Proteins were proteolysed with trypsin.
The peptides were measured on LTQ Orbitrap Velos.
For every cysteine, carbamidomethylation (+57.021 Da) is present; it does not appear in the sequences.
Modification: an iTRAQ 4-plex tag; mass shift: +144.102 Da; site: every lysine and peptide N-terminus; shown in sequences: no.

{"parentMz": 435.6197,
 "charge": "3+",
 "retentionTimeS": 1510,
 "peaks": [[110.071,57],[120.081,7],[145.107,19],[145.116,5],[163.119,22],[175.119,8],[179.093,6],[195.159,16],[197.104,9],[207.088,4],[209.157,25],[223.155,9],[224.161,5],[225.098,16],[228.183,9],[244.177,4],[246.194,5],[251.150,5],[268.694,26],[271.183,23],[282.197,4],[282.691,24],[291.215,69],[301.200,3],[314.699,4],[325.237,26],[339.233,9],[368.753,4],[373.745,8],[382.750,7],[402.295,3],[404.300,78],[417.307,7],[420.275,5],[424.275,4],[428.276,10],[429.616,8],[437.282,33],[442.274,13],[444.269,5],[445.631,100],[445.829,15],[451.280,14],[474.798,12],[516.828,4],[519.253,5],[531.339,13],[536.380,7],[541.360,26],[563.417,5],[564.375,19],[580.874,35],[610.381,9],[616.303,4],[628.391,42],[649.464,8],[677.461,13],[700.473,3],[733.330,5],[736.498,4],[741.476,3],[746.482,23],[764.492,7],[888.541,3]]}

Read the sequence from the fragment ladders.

Neutral mass 1303.837 Da (precursor m/z 435.6197, 3+).

y series, read from the C-terminus, beginning at water plus a proton (19.018):
y1 291.215: +272.197 = K(+144.10)
y2 404.300: +113.085 = L/I
y3 541.360: +137.060 = H
y4 628.391: +87.031 = S
y5 741.476: +113.085 = L/I
y6 888.541: +147.065 = F
Taking the last y ion from MH+ leaves 416.30 = K(+144.10) with the terminal +144.10

In the b series, reading runs from the N-terminus and begins at a proton (1.007):
b1 417.307: +416.300 = K(+144.10) with the terminal +144.10
b2 564.375: +147.068 = F
b3 677.461: +113.086 = L/I
b4 764.492: +87.031 = S
Delta (MH+ - H2O - last b): 522.34 = an unread stretch

The matched peptide reads KFISHIK and has a calculated mass of 1303.834 Da. The steps do not tell L from I, so the letters chosen there are not shown by the ladders.

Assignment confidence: 99%
Peak annotations: 110.071 -> imm. H; 120.081 -> imm. F; 197.104 -> int. SH-CO; 207.088 -> int. SH-H2O; 209.157 -> b1^2; 223.155 -> int. HI-CO; 225.098 -> int. SH; 251.150 -> int. HI; 271.183 -> y3^2; 282.691 -> b2^2; 291.215 -> y1; 314.699 -> y4^2; 339.233 -> b3^2; 373.745 -> b4-H2O^2; 382.750 -> b4^2; 404.300 -> y2; 417.307 -> b1; 429.616 -> precursor-H2O^3; 442.274 -> b5-H2O^2; 451.280 -> b5^2; 536.380 -> a2; 541.360 -> y3; 564.375 -> b2; 610.381 -> y4-H2O; 628.391 -> y4; 649.464 -> a3; 677.461 -> b3; 736.498 -> a4; 741.476 -> y5; 746.482 -> b4-H2O; 764.492 -> b4; 888.541 -> y6